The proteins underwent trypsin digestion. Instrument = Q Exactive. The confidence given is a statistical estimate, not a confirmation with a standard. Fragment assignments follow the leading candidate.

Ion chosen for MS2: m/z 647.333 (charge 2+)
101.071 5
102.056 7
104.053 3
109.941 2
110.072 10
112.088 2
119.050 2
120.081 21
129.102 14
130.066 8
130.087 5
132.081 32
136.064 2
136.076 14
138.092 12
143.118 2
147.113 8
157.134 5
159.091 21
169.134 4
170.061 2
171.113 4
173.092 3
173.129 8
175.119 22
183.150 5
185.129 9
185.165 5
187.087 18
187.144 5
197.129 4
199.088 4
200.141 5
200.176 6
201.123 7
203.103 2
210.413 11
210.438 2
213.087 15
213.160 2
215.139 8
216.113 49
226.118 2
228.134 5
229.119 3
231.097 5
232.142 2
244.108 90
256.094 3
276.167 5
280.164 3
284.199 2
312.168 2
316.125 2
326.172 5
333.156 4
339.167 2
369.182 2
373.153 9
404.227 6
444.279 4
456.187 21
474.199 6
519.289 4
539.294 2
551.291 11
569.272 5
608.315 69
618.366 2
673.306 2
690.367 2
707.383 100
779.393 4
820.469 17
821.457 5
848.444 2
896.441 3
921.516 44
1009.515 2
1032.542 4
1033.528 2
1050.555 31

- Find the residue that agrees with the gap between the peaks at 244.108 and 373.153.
  Observed 129.045, residue mass 129.043, matched to glutamate (E).

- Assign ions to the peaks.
  m/z 175.119: y1 +R
m/z 276.167: y2 +T
m/z 404.227: y3 +Q
m/z 551.291: y4 +F
m/z 608.315: y5 +G
m/z 707.383: y6 +V
m/z 820.469: y7 +I
m/z 921.516: y8 +T
m/z 1050.555: y9 +E
m/z 244.108: b2 +GW
m/z 373.153: b3 +E
m/z 474.199: b4 +T
m/z 1032.542: y9-18
m/z 1033.528: y9-17
m/z 456.187: b4-18
m/z 569.272: b5-18
m/z 216.113: a2
m/z 185.165: int IV-28
m/z 187.144: int TI-28
m/z 197.129: int TI-18
m/z 203.103: int ET-28
m/z 213.087: int ET-18
m/z 213.160: int IV
m/z 215.139: int TI
m/z 231.097: int ET
m/z 333.156: int GFQ
m/z 101.071: imm(Q)
m/z 102.056: imm(E)
m/z 112.088: imm(R-17)
m/z 120.081: imm(F)
m/z 159.091: imm(W)

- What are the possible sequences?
  GWETIVGFQTR [high]

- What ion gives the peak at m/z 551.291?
  At m/z 551.291 the ion is y4, which denotes the last 4 residues (FQTR), charge 1+.

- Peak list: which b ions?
  b2, b3 and b4.

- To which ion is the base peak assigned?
  Peak m/z 707.383 -> y6: the last 6 residues (VGFQTR), charge 1+.